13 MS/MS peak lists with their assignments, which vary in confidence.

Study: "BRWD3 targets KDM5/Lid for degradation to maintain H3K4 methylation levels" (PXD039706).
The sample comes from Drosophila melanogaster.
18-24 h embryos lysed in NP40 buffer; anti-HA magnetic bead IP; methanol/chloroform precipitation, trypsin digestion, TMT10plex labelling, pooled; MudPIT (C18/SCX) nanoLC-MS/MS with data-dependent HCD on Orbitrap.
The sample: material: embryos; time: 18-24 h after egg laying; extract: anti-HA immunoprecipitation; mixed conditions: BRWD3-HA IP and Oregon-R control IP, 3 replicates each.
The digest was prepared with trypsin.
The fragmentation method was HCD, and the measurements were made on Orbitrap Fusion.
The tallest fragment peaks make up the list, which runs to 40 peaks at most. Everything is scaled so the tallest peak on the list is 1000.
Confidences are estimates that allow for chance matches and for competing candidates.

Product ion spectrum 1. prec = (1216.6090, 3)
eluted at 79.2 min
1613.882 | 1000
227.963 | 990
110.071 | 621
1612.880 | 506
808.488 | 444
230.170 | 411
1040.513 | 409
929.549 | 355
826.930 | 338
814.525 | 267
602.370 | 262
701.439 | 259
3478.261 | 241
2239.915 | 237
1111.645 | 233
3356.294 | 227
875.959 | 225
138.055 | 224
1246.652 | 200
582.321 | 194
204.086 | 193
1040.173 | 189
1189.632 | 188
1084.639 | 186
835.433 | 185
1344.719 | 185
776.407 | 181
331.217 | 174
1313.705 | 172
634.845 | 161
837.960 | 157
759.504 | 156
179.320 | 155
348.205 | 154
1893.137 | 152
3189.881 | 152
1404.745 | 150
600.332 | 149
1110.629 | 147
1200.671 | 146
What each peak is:
b1 331.22
b3 582.32
b4 2+ 348.21
b5 808.49
b7 1084.64
b8 2+ 600.33
b9 1313.71
immonium H 110.07
tag ion 230.17
Proposed peptides:
1. (tmt)-THNLIYIDNPVGTGFSFTENDAGYATNEK(tmt) at M+1 (confidence 0.90)
Calculated mass: 3645.7993 Da; Share of listed intensity explained: 23%; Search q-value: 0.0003; Observed mass: 3646.805 Da (M+1 peak)

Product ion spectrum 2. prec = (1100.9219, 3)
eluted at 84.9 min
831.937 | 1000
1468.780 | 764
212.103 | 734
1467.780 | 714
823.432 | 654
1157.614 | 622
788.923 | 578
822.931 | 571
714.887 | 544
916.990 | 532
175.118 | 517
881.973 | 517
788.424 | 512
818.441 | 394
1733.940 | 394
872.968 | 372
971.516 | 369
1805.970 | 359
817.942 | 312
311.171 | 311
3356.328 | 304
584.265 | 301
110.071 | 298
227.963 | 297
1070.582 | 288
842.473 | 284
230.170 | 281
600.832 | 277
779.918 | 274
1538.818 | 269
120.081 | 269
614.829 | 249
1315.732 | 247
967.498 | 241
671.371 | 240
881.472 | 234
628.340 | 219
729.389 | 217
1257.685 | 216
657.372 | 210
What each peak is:
y1 175.12
y5 628.34
y6 729.39
y7 842.47
y8 971.52
y9 1070.58
y10 1157.61
y13 1467.78
y14 1538.82
b9 2+ 614.83
b10 2+ 671.37
b11 2+ 714.89
b12 2+ 788.42
b13 2+ 831.94
b14 2+ 881.47
b15 2+ 916.99
b7-NH3 967.50
b13-H2O 2+ 822.93
int(PN) 212.10
int(PNV) 311.17
immonium F 120.08
tag ion 230.17
b12 2+ isotope 788.92
b13-H2O 2+ isotope 823.43
b14 2+ isotope 881.97
y13 isotope 1468.78
Proposed peptides:
1. (tmt)-EEVRPGSPFISFSVAPNVSVELTNPIER at M+1 (confidence 0.99)
Calculated mass: 3298.7400 Da; Share of listed intensity explained: 73%; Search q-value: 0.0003; Observed mass: 3299.744 Da (M+1 peak)

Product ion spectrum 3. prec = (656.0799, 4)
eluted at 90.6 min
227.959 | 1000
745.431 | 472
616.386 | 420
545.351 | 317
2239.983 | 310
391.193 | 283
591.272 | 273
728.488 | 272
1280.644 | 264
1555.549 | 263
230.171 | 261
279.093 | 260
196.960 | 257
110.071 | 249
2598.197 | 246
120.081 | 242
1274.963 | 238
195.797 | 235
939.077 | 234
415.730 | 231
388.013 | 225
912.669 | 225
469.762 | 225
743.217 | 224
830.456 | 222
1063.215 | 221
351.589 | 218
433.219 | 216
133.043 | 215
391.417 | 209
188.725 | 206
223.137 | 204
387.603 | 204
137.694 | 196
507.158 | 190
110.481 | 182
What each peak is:
y3 391.19
y5 591.27
b3 545.35
b4 616.39
b5 745.43
immonium C(cam) 133.04
tag ion 230.17
Proposed peptides:
1. (tmt)-TTLAEQLQAEIELC(cam)AEAEESR at M+1 (confidence 0.90)
Calculated mass: 2619.2901 Da; Share of listed intensity explained: 23%; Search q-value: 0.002; Observed mass: 2620.290 Da (M+1 peak)

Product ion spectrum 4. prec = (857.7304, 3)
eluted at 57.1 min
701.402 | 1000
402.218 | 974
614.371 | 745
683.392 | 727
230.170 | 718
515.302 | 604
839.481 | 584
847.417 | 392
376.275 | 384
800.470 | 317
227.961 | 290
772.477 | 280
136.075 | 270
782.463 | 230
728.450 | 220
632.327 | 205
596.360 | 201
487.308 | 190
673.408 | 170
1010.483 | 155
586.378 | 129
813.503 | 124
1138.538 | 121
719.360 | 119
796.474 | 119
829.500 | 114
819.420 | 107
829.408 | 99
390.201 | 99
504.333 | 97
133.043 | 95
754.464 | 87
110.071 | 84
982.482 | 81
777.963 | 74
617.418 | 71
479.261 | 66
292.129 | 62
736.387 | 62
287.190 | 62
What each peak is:
y1 376.28
y3 596.36
y4 683.39
y5 796.47
b1 390.20
b3 632.33
b4 719.36
b5 847.42
b6 1010.48
b7 1138.54
b5-H2O 829.41
a5 819.42
a6 982.48
immonium C(cam) 133.04
immonium Y 136.08
tag ion 230.17
Proposed peptides:
1. (tmt)-C(cam)LESQYQC(cam)GDGSC(cam)ISGYK(tmt) at M+1 (confidence 0.99)
Calculated mass: 2569.1653 Da; Share of listed intensity explained: 37%; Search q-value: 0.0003; Observed mass: 2570.169 Da (M+1 peak)

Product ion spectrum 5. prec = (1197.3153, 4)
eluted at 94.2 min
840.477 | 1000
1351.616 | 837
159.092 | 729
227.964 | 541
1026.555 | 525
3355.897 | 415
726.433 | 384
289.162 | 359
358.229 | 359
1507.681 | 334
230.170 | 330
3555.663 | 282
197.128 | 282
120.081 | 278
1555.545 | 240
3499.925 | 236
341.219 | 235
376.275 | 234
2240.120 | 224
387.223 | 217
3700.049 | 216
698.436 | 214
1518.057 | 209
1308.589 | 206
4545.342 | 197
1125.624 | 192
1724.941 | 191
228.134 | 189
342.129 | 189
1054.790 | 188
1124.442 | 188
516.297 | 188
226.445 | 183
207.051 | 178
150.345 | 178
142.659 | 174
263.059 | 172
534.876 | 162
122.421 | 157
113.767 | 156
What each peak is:
y2 289.16
y11 1351.62
b1 358.23
b3 516.30
b5 726.43
b6 840.48
b7 1026.56
b8 1125.62
a5 698.44
int(VP) 197.13
int(LN) 228.13
int(QLV) 341.22
immonium F 120.08
immonium W 159.09
tag ion 230.17
Proposed peptides:
1. (tmt)-QTGPLNWVNDDNTQLVQIEDSFSMDEQVPLENEDLHDNR at M+2 (confidence 0.55)
Observed mass: 4785.232 Da (M+2 peak)

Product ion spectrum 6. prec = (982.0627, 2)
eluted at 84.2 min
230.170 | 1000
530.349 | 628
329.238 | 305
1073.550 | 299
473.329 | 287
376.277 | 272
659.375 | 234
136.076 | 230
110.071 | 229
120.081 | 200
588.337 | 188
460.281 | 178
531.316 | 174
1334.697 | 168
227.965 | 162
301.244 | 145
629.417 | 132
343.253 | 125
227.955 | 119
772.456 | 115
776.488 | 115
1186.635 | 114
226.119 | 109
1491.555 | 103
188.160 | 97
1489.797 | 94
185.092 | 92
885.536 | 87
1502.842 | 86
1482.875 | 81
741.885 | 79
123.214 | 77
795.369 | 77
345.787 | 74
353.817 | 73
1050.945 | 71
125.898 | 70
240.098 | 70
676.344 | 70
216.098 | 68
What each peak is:
y1 376.28
y2 473.33
y3 530.35
y4 629.42
y5 776.49
y13 1502.84
b1 329.24
b2 460.28
b3 531.32
b4 588.34
b5 659.38
b6 772.46
b9 1073.55
b10 1186.64
b13 1489.80
a1 301.24
immonium F 120.08
tag ion 230.17
Proposed peptides:
1. (tmt)-VMAGALEGDIFVGPK(tmt) at M+1 (confidence 0.99)
Calculated mass: 1961.1062 Da; Share of listed intensity explained: 66%; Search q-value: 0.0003; Observed mass: 1962.111 Da (M+1 peak)

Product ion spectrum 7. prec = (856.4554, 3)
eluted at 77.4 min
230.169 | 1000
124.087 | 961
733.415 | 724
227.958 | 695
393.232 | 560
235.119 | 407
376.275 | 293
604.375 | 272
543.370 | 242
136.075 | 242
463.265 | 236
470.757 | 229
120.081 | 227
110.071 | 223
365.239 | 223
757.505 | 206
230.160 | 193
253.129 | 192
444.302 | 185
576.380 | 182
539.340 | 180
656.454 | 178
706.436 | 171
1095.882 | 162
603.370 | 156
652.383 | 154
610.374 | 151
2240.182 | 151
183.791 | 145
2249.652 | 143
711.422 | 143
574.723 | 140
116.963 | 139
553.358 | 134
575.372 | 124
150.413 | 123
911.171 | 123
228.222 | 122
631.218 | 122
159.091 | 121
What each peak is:
y1 376.28
y2 539.34
y3 610.37
y4 711.42
b2 444.30
b3 543.37
b4 656.45
b5 757.51
immonium F 120.08
immonium Y 136.08
tag ion 230.17
Proposed peptides:
1. (tmt)-TIVITC(cam)SFTPGSC(cam)SLTAYK(tmt) at M+3 (confidence 0.90)
Calculated mass: 2563.3432 Da; Share of listed intensity explained: 29%; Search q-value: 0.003; Observed mass: 2566.344 Da (M+3 peak)

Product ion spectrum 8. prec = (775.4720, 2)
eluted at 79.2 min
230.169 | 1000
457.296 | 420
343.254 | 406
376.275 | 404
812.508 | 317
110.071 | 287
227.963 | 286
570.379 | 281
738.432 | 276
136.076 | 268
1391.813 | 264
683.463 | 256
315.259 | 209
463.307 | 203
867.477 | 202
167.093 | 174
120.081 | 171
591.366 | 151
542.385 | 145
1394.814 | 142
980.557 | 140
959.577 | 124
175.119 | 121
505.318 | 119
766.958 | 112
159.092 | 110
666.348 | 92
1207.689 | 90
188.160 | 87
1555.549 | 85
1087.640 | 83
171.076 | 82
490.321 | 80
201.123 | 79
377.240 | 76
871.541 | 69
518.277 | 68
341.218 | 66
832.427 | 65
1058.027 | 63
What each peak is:
y1 376.28
y2 463.31
y3 591.37
y4 738.43
y5 867.48
y6 980.56
y8 1207.69
b1 343.25
b2 457.30
b3 570.38
b4 683.46
b5 812.51
b6 959.58
b7 1087.64
a1 315.26
a3 542.39
parent-NH3 2+ 766.96
int(NLL) 341.22
immonium F 120.08
tag ion 230.17
Proposed peptides:
1. (tmt)-LNLLEFQSK(tmt) (confidence 0.99)
Calculated mass: 1548.9281 Da; Precursor mass error: +0.9 ppm; Share of listed intensity explained: 66%; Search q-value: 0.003; Observed mass: 1548.929 Da; Cleavage: one end was not made by the enzyme

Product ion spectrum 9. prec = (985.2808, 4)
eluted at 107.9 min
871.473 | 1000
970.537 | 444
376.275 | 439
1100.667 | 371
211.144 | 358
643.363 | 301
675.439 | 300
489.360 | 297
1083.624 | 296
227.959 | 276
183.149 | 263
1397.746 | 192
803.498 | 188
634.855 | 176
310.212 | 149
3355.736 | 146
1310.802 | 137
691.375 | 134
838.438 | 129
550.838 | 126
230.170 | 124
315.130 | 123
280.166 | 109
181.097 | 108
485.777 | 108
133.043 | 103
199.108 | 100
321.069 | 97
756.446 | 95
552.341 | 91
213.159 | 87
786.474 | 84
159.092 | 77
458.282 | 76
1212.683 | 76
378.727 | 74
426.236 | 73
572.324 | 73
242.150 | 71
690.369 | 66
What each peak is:
y1 376.28
y2 489.36
y3 675.44
y4 803.50
y7 1100.67
y7 2+ 550.84
y9 1310.80
b2 458.28
b3 572.32
b4 643.36
b5 756.45
b6 871.47
b7 970.54
b8 1083.62
b11 1397.75
y4-NH3 786.47
int(PT-H2O) 181.10
int(PL-CO) 183.15
int(PT) 199.11
int(PL) 211.14
int(VL) 213.16
int(LQ) 242.15
int(PLV) 310.21
int(QGE) 315.13
int(C(cam)C(cam)) 321.07
int(PTVQ) 426.24
int(PLVLE) 552.34
immonium C(cam) 133.04
immonium W 159.09
tag ion 230.17
Proposed peptides:
1. (tmt)-LDNALDVLQGEPLVLEC(cam)C(cam)VDGSPLPTVQWLK(tmt) at M+1 (confidence 0.90)
Calculated mass: 3936.0782 Da; Share of listed intensity explained: 83%; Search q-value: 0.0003; Observed mass: 3937.094 Da (M+1 peak)

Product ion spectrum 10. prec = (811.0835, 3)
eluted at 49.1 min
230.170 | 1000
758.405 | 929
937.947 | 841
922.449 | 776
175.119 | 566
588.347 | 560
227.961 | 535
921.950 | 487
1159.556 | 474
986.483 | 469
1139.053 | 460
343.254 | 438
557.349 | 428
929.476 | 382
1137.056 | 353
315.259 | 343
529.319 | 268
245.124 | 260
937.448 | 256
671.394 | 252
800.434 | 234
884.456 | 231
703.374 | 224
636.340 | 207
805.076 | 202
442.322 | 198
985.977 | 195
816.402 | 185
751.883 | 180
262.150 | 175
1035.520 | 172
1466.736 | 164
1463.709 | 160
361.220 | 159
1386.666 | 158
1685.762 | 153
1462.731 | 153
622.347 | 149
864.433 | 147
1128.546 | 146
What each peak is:
y1 175.12
y2 262.15
y3 361.22
y5 588.35
y6 703.37
y10 1159.56
y16 2+ 937.45
b1 343.25
b2 442.32
b3 557.35
b4 671.39
b5 800.43
b6 929.48
b9 2+ 636.34
b13 2+ 864.43
b14 2+ 921.95
b15 2+ 985.98
b16 2+ 1035.52
y2-NH3 245.12
a1 315.26
parent-NH3 3+ 805.08
tag ion 230.17
b14 2+ isotope 922.45
y16 2+ isotope 937.95
b15 2+ isotope 986.48
Proposed peptides:
1. (tmt)-IVDNEEVSRPTEEDQVVSR at M+1 (confidence 0.99)
Calculated mass: 2429.2237 Da; Share of listed intensity explained: 69%; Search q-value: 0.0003; Observed mass: 2430.229 Da (M+1 peak)

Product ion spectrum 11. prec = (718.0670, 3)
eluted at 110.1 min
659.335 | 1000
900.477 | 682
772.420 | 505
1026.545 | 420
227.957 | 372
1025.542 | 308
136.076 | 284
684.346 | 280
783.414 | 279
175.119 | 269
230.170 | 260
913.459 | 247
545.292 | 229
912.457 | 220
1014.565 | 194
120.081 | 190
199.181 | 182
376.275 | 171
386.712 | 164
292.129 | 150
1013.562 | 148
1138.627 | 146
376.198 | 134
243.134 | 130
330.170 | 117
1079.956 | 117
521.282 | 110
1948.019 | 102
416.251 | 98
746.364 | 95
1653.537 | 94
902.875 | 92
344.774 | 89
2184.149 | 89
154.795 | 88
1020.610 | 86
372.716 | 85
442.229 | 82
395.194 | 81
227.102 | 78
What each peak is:
y1 175.12
y4 521.28
y5 684.35
y6 783.41
y7 912.46
y8 1025.54
y9 1138.63
b1 416.25
b2 545.29
b3 659.34
b4 772.42
b5 900.48
b6 1013.56
y3-NH3 376.20
int(LE) 243.13
int(YQ) 292.13
immonium F 120.08
immonium Y 136.08
tag ion 230.17
y7 isotope 913.46
b6 isotope 1014.57
y8 isotope 1026.55
Proposed peptides:
1. (tmt)-WENLQLILEVYQFAR at M+1 (confidence 0.99)
Calculated mass: 2150.1727 Da; Share of listed intensity explained: 74%; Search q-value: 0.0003; Observed mass: 2151.179 Da (M+1 peak)

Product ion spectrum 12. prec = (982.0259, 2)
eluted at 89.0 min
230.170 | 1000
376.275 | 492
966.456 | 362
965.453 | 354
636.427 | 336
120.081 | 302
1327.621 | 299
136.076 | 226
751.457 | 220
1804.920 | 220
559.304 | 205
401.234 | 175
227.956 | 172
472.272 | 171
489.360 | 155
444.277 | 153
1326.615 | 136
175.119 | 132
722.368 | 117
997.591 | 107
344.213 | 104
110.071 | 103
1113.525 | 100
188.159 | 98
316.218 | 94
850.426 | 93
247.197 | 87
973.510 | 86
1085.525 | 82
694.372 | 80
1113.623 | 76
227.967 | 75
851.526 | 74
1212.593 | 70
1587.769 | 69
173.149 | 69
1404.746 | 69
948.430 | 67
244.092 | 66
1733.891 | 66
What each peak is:
y1 376.28
y2 489.36
y3 636.43
y4 751.46
y6 997.59
b1 344.21
b2 401.23
b3 472.27
b4 559.30
b5 722.37
b6 850.43
b7 965.45
b10 1326.62
b7-NH3 948.43
a1 316.22
a3 444.28
a5 694.37
int(QD) 244.09
immonium F 120.08
immonium Y 136.08
tag ion 230.17
b7 isotope 966.46
b10 isotope 1327.62
Proposed peptides:
1. (tmt)-NGASYQDFVDFLK(tmt) at M+1 (confidence 0.99)
Calculated mass: 1961.0300 Da; Share of listed intensity explained: 76%; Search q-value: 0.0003; Observed mass: 1962.037 Da (M+1 peak)

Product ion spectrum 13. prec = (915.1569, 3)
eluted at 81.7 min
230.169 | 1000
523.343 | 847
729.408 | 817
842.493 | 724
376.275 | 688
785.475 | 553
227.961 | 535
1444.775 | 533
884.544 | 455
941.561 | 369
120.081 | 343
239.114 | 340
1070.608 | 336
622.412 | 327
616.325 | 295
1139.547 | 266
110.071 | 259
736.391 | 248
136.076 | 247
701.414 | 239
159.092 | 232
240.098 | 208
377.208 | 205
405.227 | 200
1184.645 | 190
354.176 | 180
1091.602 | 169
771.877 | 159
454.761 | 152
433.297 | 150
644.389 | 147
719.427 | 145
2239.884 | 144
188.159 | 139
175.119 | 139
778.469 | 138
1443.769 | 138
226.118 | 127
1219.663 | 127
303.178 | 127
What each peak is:
y1 376.28
y2 523.34
y3 622.41
y4 785.48
y5 884.54
b4 616.33
b5 729.41
b6 842.49
b7 941.56
b8 1070.61
b9 1184.65
a5 701.41
immonium F 120.08
immonium Y 136.08
tag ion 230.17
Proposed peptides:
1. (tmt)-NNTGLLVENAEM(ox)NNVVYVFK(tmt) at M+1 (confidence 0.98)
Calculated mass: 2741.4464 Da; Share of listed intensity explained: 59%; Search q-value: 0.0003; Observed mass: 2742.449 Da (M+1 peak)